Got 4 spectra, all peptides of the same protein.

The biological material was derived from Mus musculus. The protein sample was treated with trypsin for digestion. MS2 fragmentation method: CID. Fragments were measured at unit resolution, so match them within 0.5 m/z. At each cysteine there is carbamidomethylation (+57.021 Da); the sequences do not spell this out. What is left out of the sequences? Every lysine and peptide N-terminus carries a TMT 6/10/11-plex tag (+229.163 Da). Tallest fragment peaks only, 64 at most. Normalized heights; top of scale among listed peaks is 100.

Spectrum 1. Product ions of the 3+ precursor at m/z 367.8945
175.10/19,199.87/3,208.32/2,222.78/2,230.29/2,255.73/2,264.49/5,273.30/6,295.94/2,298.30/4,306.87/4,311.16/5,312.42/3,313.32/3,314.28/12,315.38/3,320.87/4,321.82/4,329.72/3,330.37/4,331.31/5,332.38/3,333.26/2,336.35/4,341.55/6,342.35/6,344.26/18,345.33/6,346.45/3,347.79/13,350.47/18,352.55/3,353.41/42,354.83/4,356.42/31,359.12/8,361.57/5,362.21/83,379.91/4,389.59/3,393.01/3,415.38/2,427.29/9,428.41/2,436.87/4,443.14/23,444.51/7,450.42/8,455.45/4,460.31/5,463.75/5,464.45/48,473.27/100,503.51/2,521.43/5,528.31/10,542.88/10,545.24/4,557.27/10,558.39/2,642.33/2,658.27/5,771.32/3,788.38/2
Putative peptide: NVNTLRR, firm, 98%
Peak identities:
175.10/19 <y1>,199.87/3 <?>,208.32/2 <?>,222.78/2 <?>,230.29/2 <?>,255.73/2 <?>,264.49/5 <?>,273.30/6 <?>,295.94/2 <?>,298.30/4 <?>,306.87/4 <?>,311.16/5 <?>,312.42/3 <?>,313.32/3 <?>,314.28/12 <y2-NH3>,315.38/3 <?>,320.87/4 <?>,321.82/4 <?>,329.72/3 <?>,330.37/4 <?>,331.31/5 <y2>,332.38/3 <?>,333.26/2 <?>,336.35/4 <?>,341.55/6 <?>,342.35/6 <?>,344.26/18 <b1>,345.33/6 <?>,346.45/3 <?>,347.79/13 <?>,350.47/18 <?>,352.55/3 <?>,353.41/42 <?>,354.83/4 <?>,356.42/31 <?>,359.12/8 <?>,361.57/5 <?>,362.21/83 <precursor-H2O+++>,379.91/4 <?>,389.59/3 <?>,393.01/3 <?>,415.38/2 <?>,427.29/9 <y3-NH3>,428.41/2 <y3-NH3 M+1>,436.87/4 <?>,443.14/23 <b2>,444.51/7 <?>,450.42/8 <?>,455.45/4 <?>,460.31/5 <?>,463.75/5 <?>,464.45/48 <b6++>,473.27/100 <?>,503.51/2 <?>,521.43/5 <?>,528.31/10 <y4-NH3>,542.88/10 <?>,545.24/4 <?>,557.27/10 <b3>,558.39/2 <b3 M+1>,642.33/2 <?>,658.27/5 <b4>,771.32/3 <b5>,788.38/2 <?>

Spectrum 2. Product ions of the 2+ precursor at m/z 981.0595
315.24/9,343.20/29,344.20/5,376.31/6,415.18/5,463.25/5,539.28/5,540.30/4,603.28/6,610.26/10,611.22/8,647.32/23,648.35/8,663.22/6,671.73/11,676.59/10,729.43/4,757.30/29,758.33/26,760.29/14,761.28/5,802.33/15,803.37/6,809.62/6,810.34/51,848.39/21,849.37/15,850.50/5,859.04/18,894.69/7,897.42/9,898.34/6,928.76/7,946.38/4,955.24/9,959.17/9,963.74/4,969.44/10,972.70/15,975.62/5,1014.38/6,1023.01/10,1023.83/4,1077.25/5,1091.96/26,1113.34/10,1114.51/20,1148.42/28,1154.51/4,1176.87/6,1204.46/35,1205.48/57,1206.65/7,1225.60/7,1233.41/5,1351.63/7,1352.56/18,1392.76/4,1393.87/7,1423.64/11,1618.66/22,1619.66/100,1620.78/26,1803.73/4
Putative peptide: IPVAFPSGDANSLSK, firm, 99%
Peak identities:
315.24/9 <a1>,343.20/29 <b1>,344.20/5 <?>,376.31/6 <y1>,415.18/5 <?>,463.25/5 <y2>,539.28/5 <b3>,540.30/4 <?>,603.28/6 <?>,610.26/10 <b4>,611.22/8 <?>,647.32/23 <?>,648.35/8 <?>,663.22/6 <y4>,671.73/11 <?>,676.59/10 <y11++>,729.43/4 <a5>,757.30/29 <b5>,758.33/26 <?>,760.29/14 <y5-NH3>,761.28/5 <?>,802.33/15 <?>,803.37/6 <?>,809.62/6 <?>,810.34/51 <y14++>,848.39/21 <y6>,849.37/15 <?>,850.50/5 <?>,859.04/18 <?>,894.69/7 <?>,897.42/9 <?>,898.34/6 <?>,928.76/7 <?>,946.38/4 <y7-NH3>,955.24/9 <?>,959.17/9 <?>,963.74/4 <?>,969.44/10 <?>,972.70/15 <?>,975.62/5 <?>,1014.38/6 <?>,1023.01/10 <?>,1023.83/4 <?>,1077.25/5 <?>,1091.96/26 <?>,1113.34/10 <b9>,1114.51/20 <?>,1148.42/28 <?>,1154.51/4 <?>,1176.87/6 <?>,1204.46/35 <y10>,1205.48/57 <?>,1206.65/7 <?>,1225.60/7 <?>,1233.41/5 <?>,1351.63/7 <y11>,1352.56/18 <?>,1392.76/4 <?>,1393.87/7 <?>,1423.64/11 <?>,1618.66/22 <y14>,1619.66/100 <?>,1620.78/26 <?>,1803.73/4 <?>

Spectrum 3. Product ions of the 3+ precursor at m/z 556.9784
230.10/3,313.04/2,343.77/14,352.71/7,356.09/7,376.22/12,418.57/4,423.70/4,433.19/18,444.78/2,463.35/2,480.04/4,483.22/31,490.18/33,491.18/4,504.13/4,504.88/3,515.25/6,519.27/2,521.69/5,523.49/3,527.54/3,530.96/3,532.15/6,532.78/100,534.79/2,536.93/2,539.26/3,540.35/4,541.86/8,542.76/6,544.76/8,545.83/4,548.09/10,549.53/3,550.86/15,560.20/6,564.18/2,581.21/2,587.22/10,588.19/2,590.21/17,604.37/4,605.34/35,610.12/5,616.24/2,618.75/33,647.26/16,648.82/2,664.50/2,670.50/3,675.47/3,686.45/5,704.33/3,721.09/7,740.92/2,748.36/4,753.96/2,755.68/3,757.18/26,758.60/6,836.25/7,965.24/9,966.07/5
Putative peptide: TLATGYEVDGGK, firm, 99%
Peak identities:
230.10/3 <?>,313.04/2 <?>,343.77/14 <?>,352.71/7 <?>,356.09/7 <?>,376.22/12 <y1>,418.57/4 <?>,423.70/4 <?>,433.19/18 <y2>,444.78/2 <?>,463.35/2 <?>,480.04/4 <?>,483.22/31 <b7++>,490.18/33 <y3>,491.18/4 <y3 M+1>,504.13/4 <?>,504.88/3 <?>,515.25/6 <b3>,519.27/2 <?>,521.69/5 <?>,523.49/3 <?>,527.54/3 <?>,530.96/3 <?>,532.15/6 <?>,532.78/100 <b8++>,534.79/2 <?>,536.93/2 <?>,539.26/3 <?>,540.35/4 <?>,541.86/8 <?>,542.76/6 <?>,544.76/8 <?>,545.83/4 <?>,548.09/10 <?>,549.53/3 <?>,550.86/15 <precursor-H2O+++>,560.20/6 <?>,564.18/2 <?>,581.21/2 <?>,587.22/10 <y4-H2O>,588.19/2 <?>,590.21/17 <b9++>,604.37/4 <?>,605.34/35 <y4>,610.12/5 <?>,616.24/2 <b4>,618.75/33 <b10++>,647.26/16 <b11++>,648.82/2 <?>,664.50/2 <?>,670.50/3 <?>,675.47/3 <?>,686.45/5 <?>,704.33/3 <y5>,721.09/7 <?>,740.92/2 <?>,748.36/4 <?>,753.96/2 <?>,755.68/3 <?>,757.18/26 <?>,758.60/6 <?>,836.25/7 <?>,965.24/9 <?>,966.07/5 <?>

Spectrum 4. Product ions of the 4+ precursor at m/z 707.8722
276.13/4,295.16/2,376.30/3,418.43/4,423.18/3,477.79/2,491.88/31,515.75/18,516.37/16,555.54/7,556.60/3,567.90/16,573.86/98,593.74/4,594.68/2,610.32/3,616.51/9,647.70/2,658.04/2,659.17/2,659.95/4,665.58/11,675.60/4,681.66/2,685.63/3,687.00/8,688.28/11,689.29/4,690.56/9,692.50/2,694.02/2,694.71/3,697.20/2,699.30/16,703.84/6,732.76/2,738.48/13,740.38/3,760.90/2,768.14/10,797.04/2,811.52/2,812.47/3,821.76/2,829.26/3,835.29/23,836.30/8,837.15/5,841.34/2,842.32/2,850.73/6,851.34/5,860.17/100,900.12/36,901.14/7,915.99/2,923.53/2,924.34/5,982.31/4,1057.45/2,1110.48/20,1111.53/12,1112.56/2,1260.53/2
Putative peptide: ESEIFFQPSQGYRPPPFSEK, firm, 99%
Peak identities:
276.13/4 <?>,295.16/2 <?>,376.30/3 <y1>,418.43/4 <?>,423.18/3 <?>,477.79/2 <?>,491.88/31 <b6++>,515.75/18 <y7++>,516.37/16 <?>,555.54/7 <?>,556.60/3 <?>,567.90/16 <y13-H2O+++ or y13-NH3+++>,573.86/98 <y13+++>,593.74/4 <y8++>,594.68/2 <?>,610.32/3 <?>,616.51/9 <y14+++>,647.70/2 <?>,658.04/2 <?>,659.17/2 <?>,659.95/4 <?>,665.58/11 <y15+++>,675.60/4 <?>,681.66/2 <?>,685.63/3 <?>,687.00/8 <?>,688.28/11 <b4>,689.29/4 <b4 M+1>,690.56/9 <?>,692.50/2 <?>,694.02/2 <?>,694.71/3 <?>,697.20/2 <?>,699.30/16 <?>,703.84/6 <y10++>,732.76/2 <?>,738.48/13 <?>,740.38/3 <b11++>,760.90/2 <?>,768.14/10 <y11++>,797.04/2 <?>,811.52/2 <y12++>,812.47/3 <?>,821.76/2 <?>,829.26/3 <?>,835.29/23 <b5>,836.30/8 <?>,837.15/5 <?>,841.34/2 <?>,842.32/2 <?>,850.73/6 <?>,851.34/5 <?>,860.17/100 <y13++>,900.12/36 <b13++>,901.14/7 <?>,915.99/2 <?>,923.53/2 <?>,924.34/5 <?>,982.31/4 <b6>,1057.45/2 <?>,1110.48/20 <b7>,1111.53/12 <b7 M+1>,1112.56/2 <?>,1260.53/2 <?>

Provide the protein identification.
DmX-like protein 2 (Dmxl2, Q8BPN8).